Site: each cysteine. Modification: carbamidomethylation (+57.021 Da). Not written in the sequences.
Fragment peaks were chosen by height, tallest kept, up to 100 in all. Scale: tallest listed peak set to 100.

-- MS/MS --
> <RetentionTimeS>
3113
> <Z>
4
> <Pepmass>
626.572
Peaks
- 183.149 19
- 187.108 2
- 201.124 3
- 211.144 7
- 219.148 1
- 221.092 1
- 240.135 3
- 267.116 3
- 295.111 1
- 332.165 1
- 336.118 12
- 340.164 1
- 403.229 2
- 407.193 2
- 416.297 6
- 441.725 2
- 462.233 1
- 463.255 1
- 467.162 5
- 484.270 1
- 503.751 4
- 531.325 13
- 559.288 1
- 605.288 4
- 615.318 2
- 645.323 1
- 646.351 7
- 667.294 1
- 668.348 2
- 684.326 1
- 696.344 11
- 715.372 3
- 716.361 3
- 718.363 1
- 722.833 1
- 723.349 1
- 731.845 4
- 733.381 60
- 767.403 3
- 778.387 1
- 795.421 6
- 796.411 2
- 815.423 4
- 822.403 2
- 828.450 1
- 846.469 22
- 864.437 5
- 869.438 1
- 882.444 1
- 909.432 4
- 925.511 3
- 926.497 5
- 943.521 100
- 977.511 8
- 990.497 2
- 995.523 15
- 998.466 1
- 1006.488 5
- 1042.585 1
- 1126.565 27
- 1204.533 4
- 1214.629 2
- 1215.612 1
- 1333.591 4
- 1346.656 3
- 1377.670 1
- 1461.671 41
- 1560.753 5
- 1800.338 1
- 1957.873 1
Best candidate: KEFGPHVSLMYGDVPISDDRLK
Assignment confidence: near certain, 99%
Chemical formula: C112H175N29O34S | Calculated monoisotopic mass: 2502.2577 Da | Explained intensity: 88% | Backbone bonds with an ion: 16 of 21 | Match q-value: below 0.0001 | Protein: 2',3'-cyclic-nucleotide 3'-phosphodiesterase (SMACR_03260, A0A8S9A1P6) | Position in protein: 141-162 | Species: Sordaria macrospora | Order not fixed by the main ion series: K1-G4, R20-K22
Peaks accounted for: y3 +RLK (416.30) | y4 +D (531.33) | y5 +D (646.35) | y6 +S (733.38) | y7 +I (846.47) | y8 +P (943.52) | y9 +V (1042.59) | y11 +GD (1214.63) | b4 (462.23) | b5 +P (559.29) | b6 +H (696.34) | b7 +V (795.42) | b8 +S (882.44) | b8^2 (441.73) | b9 +L (995.52) | b10 +M (1126.57) | b11^2 +Y (645.32) | b12 +G (1346.66) | b13 +D (1461.67) | b14 +V (1560.75) | y6-H2O (715.37) | y6-NH3 (716.36) | y7-H2O (828.45) | y8-H2O (925.51) | y8-NH3 (926.50) | y8-H2O^2 (463.26) | b2-H2O (240.14) | b6-NH3^2 (340.16) | b7-NH3 (778.39) | b8-H2O (864.44) | b9-H2O (977.51) | b13-NH3^2 (722.83) | a6 (668.35) | int PI-CO (183.15) | int VS (187.11) | int SL (201.12) | int PI (211.14) | int YG (221.09) | int MY-CO (267.12) | int MY (295.11) | int SLM (332.17) | int YGD (336.12) | int MYGD (467.16) | int PISDDR (684.33)

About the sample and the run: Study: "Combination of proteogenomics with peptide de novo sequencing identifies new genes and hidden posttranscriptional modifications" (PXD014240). The sample under study is from Sordaria macrospora. The proteins underwent trypsin digestion.